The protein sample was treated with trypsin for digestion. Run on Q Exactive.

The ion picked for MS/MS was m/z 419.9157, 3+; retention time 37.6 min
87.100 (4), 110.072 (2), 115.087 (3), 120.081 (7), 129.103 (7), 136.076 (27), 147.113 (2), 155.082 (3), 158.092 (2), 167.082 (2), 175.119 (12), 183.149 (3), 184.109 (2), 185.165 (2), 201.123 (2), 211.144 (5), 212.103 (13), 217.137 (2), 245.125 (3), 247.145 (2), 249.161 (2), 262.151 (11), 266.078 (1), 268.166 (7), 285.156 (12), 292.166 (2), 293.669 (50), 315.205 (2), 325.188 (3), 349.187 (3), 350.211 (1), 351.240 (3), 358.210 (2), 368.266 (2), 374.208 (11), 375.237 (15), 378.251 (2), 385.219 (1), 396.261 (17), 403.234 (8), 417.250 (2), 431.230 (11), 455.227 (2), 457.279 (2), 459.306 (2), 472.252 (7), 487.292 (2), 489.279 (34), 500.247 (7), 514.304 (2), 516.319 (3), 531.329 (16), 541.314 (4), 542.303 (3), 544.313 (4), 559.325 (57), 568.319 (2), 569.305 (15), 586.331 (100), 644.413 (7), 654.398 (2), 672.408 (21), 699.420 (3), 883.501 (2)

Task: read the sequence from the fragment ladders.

A precursor at m/z 419.9157 with charge 3+ means a neutral mass of 1256.725 Da.

We read the y series from the C-terminus, starting from water plus a proton (19.018):
y1 175.119: +156.101 = R
y2 262.151: +87.032 = S
y3 375.237: +113.086 = L/I
y4 489.279: +114.042 = N
y5 586.331: +97.052 = P
y6 699.420: +113.089 = L/I
From the final y ion to the full peptide (MH+): 558.31 = an unassigned stretch

b ladder (N-terminus first), start = proton (1.007):
b 396.261: +395.254 = an unassigned stretch
b 559.325: +163.064 = Y
b 672.408: +113.083 = L/I
b 883.501: +211.093 = possibly N + P
Going from the last b ion to the whole peptide (MH+ minus water): 356.22 = an unassigned stretch

From these steps alone: [395.254 Da]YLPNLSR. L = Leu or Ile.

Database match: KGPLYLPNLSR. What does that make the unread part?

395.254: KGPL, 395.253 by calculation
Total: 1256.724 Da calculated, 1256.725 Da from the precursor.

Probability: 99%
Fragment annotation:
mz,ion
136.076,Imm-Y
155.082,GP internal
158.092,y1-NH3
175.119,y1
183.149,PL-CO internal
184.109,PN-CO internal
201.123,LS internal
211.144,PL internal
212.103,PN internal
245.125,y2-NH3
262.151,y2
268.166,GPL internal
285.156,y5-NH3++
293.669,y5++
325.188,LPN internal
350.211,y6++
358.210,y3-NH3
368.266,a4
374.208,PLY internal
375.237,y3
378.251,b4-H2O
396.261,b4
431.230,GPLY internal
472.252,y4-NH3
487.292,PLYL internal
489.279,y4
531.329,a5
541.314,b5-H2O
559.325,b5
568.319,y5-H2O
569.305,y5-NH3
586.331,y5
644.413,a6
654.398,b6-H2O
672.408,b6
699.420,y6
883.501,b8